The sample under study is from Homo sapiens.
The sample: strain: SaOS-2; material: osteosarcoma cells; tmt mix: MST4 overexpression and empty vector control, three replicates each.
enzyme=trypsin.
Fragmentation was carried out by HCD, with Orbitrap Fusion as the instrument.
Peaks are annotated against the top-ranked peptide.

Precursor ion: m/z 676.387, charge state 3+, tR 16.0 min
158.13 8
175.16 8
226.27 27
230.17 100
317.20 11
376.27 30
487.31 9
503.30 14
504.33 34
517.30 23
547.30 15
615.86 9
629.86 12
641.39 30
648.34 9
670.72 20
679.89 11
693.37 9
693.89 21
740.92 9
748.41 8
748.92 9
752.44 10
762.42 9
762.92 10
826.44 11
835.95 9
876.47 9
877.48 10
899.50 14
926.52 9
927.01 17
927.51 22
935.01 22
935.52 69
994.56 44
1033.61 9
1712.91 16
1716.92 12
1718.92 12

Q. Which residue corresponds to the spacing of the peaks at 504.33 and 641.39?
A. Gap: 137.06 | Match: histidine (H) | Residue mass: 137.06

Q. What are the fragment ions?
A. y1 +K[TMT6plex] at 376.27 | y2 +Q at 504.33 | y3 +H at 641.39 | y6 +PQQ at 994.56 | b1 +[TMT6plex]-S at 317.20 | b3 +TE at 547.30 | b5++ +EK[TMT6plex] at 517.30 | b7++ +PQ at 629.86 | b8++ +Q at 693.89 | b9++ +H at 762.42 | b10++ +Q at 826.44 | y2-NH3 at 487.31 | y4-NH3 at 752.44 | precursor-NH3+++ at 670.72 | intact tag at 230.17 | b9++ M+1 at 762.92

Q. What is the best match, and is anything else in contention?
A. [TMT6plex]-STEEK[TMT6plex]PQQHQK[TMT6plex]
ID confidence: 0.99

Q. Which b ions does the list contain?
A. b1, b3, b5, b7, b8, b9 and b10.